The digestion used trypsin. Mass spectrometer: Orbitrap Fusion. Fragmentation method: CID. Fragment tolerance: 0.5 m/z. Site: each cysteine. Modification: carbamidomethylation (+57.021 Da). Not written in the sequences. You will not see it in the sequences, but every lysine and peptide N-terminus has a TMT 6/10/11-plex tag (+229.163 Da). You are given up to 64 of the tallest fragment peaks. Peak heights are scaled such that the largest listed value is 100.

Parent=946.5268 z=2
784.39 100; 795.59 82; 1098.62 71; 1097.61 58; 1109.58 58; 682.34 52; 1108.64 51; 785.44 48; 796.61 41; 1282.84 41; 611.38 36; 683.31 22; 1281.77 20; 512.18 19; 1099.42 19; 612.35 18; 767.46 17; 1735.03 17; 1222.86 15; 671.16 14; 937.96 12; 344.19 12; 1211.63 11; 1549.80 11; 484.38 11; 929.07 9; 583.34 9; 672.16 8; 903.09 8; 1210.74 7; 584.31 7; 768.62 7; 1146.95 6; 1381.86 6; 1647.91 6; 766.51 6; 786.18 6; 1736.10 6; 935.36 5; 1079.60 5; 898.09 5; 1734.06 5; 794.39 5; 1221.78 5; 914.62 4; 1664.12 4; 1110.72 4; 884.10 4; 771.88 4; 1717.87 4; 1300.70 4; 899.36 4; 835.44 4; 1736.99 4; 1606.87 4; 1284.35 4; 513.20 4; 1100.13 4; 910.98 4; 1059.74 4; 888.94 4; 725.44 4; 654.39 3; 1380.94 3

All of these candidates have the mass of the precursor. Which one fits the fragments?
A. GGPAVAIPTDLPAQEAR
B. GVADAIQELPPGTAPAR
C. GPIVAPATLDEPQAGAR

The answer is A.

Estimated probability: 99%
Peak assignments:
671.16: y6
784.39: y7
899.36: y8
1097.61: y10
1210.74: y11
1281.77: y12
1380.94: y13
344.19: b2
512.18: b4
611.38: b5
682.34: b6
795.59: b7
1108.64: b10
1221.78: b11
1717.87: b16
1079.60: y10-18
1300.70: b12-18
484.38: a4
583.34: a5
767.46: a7 or y7-17
513.20: b4 isotope
612.35: b5 isotope
672.16: y6 isotope
683.31: b6 isotope
785.44: y7 isotope
796.61: b7 isotope